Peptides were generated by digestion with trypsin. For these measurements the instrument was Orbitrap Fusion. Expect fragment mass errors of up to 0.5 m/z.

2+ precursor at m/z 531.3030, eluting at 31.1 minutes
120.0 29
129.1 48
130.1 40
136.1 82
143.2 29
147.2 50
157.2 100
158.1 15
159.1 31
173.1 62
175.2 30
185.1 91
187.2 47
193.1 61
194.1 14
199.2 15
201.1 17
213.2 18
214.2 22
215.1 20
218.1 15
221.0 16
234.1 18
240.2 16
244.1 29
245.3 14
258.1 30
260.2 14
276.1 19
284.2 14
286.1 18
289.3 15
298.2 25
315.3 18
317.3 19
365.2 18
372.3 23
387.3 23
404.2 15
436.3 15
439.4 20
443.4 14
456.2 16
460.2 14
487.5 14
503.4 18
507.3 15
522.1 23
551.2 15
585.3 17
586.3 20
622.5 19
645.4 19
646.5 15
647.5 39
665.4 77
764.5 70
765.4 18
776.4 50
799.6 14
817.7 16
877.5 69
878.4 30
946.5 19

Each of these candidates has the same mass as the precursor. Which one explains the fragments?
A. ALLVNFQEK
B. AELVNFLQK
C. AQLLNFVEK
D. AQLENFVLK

A
Matched b and y ions by option: 10 for A, 2 for B, 3 for C and 2 for D.

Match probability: 99%
Assigned peaks: 120.0: immonium F, 129.1: y1-H2O, 147.2: y1, 157.2: a2, 185.1: b2, 276.1: y2 or y4++, 298.2: b3, 387.3: y3-NH3, 404.2: y3, 439.4: y7++, 551.2: y4, 665.4: y5, 764.5: y6, 765.4: y6 13C, 877.5: y7, 878.4: y7 13C